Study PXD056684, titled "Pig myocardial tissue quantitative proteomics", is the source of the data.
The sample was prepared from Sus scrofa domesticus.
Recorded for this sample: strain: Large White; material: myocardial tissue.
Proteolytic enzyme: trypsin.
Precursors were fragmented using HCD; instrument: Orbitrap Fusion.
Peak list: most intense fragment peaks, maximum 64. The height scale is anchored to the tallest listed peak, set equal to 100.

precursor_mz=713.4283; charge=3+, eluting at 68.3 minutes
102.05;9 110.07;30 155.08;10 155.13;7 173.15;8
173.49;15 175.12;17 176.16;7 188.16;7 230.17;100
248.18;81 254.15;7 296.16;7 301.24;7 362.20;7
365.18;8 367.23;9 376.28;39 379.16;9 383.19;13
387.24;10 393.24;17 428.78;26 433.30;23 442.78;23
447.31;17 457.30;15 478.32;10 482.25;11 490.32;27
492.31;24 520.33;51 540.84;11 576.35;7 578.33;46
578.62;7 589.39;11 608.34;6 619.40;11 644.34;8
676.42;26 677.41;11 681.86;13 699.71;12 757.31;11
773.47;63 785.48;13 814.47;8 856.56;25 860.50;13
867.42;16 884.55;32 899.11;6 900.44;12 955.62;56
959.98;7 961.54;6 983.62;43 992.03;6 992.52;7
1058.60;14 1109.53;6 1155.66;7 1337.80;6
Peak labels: [(155.08, "internal-PG"), (230.17, "cleaved tag"), (254.15, "internal-PGV"), (296.16, "internal-PPT"), (376.28, "y1+"), (383.19, "internal-PPTS"), (387.24, "y6++"), (393.24, "b5++"), (433.30, "y2+"), (442.78, "b6++"), (492.31, "b7++"), (520.33, "y3+"), (540.84, "b8++"), (578.33, "y10++"), (619.40, "y4+"), (676.42, "y5+"), (773.47, "y6+"), (785.48, "b5+"), (856.56, "a6+"), (860.50, "y7+"), (884.55, "b6+"), (955.62, "a7+"), (961.54, "y8+"), (983.62, "b7+"), (1058.60, "y9+"), (1155.66, "y10+")]
Proposed sequence: [TMT6plex]-RLQASVVPPTSPGVSGK[TMT6plex]
Confidence: 99%
Also possible: none
Modified residues: a TMT 6/10/11-plex tag on the N-terminus and a TMT 6/10/11-plex tag on K17; Monoisotopic mass: 2137.2625 Da; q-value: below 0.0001; Order not shown by the fragments: R1-S5